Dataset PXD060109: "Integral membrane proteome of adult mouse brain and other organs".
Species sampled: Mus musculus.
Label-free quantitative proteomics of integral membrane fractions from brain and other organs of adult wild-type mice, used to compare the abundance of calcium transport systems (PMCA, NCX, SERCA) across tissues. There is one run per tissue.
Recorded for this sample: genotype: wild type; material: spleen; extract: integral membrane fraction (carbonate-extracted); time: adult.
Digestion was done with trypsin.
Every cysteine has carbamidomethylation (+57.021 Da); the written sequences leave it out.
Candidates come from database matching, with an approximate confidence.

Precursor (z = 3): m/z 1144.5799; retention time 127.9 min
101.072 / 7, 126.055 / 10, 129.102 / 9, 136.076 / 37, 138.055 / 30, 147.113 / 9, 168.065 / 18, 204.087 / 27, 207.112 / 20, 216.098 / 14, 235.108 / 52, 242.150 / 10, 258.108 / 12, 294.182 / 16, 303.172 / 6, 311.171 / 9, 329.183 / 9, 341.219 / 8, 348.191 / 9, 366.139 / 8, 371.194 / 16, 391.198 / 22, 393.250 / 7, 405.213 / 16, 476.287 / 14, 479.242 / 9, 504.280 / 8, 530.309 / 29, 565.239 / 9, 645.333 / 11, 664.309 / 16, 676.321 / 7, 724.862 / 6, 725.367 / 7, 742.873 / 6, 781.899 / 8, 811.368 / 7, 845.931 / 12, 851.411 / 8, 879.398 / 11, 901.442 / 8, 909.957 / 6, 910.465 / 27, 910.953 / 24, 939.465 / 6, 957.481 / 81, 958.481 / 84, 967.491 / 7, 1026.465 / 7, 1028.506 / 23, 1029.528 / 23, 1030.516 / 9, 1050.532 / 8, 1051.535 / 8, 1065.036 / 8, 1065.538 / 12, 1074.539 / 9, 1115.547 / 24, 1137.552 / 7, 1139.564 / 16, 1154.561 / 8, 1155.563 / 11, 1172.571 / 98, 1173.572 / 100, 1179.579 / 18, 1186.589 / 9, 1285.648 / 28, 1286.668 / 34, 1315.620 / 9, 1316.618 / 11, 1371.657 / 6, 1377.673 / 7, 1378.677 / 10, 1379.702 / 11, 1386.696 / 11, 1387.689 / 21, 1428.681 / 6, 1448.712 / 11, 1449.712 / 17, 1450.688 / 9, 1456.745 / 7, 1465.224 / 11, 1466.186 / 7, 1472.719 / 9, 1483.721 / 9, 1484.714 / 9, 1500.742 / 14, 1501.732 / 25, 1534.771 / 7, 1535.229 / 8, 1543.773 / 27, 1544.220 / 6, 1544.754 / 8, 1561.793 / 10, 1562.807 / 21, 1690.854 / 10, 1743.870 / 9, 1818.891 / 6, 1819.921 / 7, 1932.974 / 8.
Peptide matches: {"YAIGVGDAFREPTALQELNTIGSAPSQDHVFK": "very strong, 99%"}
Formula: C153H235N41O49; Calculated monoisotopic mass: 3430.7157 Da; Error: +0.6 ppm; Matched intensity: 67%; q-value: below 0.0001; From protein: Integrin alpha-D (Itgad, Q3V0T4); Residues: 292-323; Species: Mus musculus; Measured neutral mass: 3430.718 Da; Order not shown by the fragments: Y1-A2, G6-D7, A8-R10, P12-T13, Q16-E17, S26-Q27
Fragment assignments:
y1	147.113
y2	294.182
y3	393.250
y4	530.309
y5	645.333
y8	957.481
y8++	479.242
y9	1028.506
y10	1115.547
y11	1172.571
y12	1285.648
y13	1386.696
y14	1500.742
b2	235.108
b3	348.191
b4	405.213
b5	504.280
b7	676.321
b10	1050.532
b11	1179.579
b13	1377.673
b14	1448.712
b14++	724.862
b15	1561.793
b17	1818.891
b17++	909.957
b25++	1286.668
y1-H2O	129.102
y8-H2O	939.465
y11-H2O	1154.561
y14-NH3	1483.721
b15-H2O	1543.773
b15-NH3	1544.754
b17-NH3++	901.442
b20-H2O++	1065.036
b20-NH3++	1065.538
a2	207.112
a5	476.287
NT internal	216.098
LQ internal	242.150
QE internal	258.108
LNT-H2O internal	311.171
LNT internal	329.183
AIGV internal	341.219
LQE internal	371.194
PSQDH internal	565.239
imm(Q)	101.072
imm(Y)	136.076
b14++ isotope	725.367
y8 isotope	958.481
b10 isotope	1051.535
y11-H2O isotope	1155.563
y11 isotope	1173.572
b13 isotope	1378.677
b14 isotope	1449.712
y14-NH3 isotope	1484.714